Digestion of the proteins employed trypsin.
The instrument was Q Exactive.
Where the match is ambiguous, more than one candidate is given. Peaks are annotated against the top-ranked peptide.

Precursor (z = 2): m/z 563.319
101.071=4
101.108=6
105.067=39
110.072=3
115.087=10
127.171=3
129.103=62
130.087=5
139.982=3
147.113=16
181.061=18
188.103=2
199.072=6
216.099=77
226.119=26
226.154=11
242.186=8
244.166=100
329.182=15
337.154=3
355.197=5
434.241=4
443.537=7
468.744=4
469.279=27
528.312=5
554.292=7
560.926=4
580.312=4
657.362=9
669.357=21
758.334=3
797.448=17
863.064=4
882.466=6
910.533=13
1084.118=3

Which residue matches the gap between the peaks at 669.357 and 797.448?
Spacing 128.091 -> lysine (K), residue mass 128.095.

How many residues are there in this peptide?
A total of 10 residues.

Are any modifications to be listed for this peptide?
No modifications to list.

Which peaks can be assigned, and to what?
y1 at 147.113 | y2 at 244.166 | y4 at 469.279 | y6 at 669.357 | y7 at 797.448 | y8 at 910.533 | b2 at 216.099 | b3 at 329.182 | b5 at 528.312 | b6 at 657.362 | b8 at 882.466 | y1-H2O at 129.103 | y1-NH3 at 130.087 | y2-H2O at 226.154 | y3-NH3 at 355.197 | y5-H2O at 580.312 | b2-NH3 at 199.072 | a2 at 188.103 | int. PQ at 226.119 | int. LK at 242.186 | immonium Q at 101.071 | immonium K at 101.108

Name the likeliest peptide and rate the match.
SQLKAEPQPK
Match probability: 99%

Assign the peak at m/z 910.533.
m/z: 910.533 | Ion: y8 | Description: the last 8 residues (LKAEPQPK), charge 1+

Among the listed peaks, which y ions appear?
y1, y2, y4, y6, y7 and y8.

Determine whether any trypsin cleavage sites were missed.
The number of missed sites is 1: after K4.